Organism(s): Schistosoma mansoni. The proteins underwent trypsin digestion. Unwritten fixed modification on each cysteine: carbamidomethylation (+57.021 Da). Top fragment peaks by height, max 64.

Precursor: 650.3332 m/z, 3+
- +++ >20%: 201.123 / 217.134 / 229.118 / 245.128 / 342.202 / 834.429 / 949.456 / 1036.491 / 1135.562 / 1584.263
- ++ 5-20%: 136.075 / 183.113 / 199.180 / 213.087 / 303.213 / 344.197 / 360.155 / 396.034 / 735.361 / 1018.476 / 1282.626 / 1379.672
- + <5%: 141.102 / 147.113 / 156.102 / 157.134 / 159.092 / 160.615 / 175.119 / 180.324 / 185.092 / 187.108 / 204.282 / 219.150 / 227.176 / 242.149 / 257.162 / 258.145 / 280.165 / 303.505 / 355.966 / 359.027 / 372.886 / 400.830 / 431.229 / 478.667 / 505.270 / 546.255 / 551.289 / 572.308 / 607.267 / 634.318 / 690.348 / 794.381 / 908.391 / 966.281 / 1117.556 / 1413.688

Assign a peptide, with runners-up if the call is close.
1) DLLLDPFVSDVTESDRK: confident

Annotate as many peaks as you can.
m/z 147.11: y1
m/z 185.09: DP-CO internal
m/z 187.11: VS internal
m/z 199.18: LL-CO internal
m/z 201.12: a2
m/z 213.09: DP internal
m/z 217.13: PF-CO internal
m/z 227.18: LL internal
m/z 229.12: b2
m/z 245.13: PF internal
m/z 303.21: y2
m/z 342.20: b3
m/z 344.20: PFV internal
m/z 360.16: DPF internal
m/z 431.23: PFVS internal
m/z 505.27: y4
m/z 546.26: PFVSD internal
m/z 634.32: y5
m/z 690.35: y12^2
m/z 735.36: y6
m/z 834.43: y7
m/z 949.46: y8
m/z 1018.48: y9-H2O
m/z 1036.49: y9
m/z 1117.56: y10-H2O
m/z 1135.56: y10
m/z 1282.63: y11
m/z 1379.67: y12

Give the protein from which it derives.
LOK-like protein kinase (A0A5K4FBA9), residues 285 to 301 (shared; other genes: 2).

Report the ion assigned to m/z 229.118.
At m/z 229.118 the ion is b2, which denotes the first 2 residues (DL), charge 1+.

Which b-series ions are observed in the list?
b2 and b3.

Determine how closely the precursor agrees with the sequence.
Theoretical m/z = 650.3336, thus error = -0.6 ppm.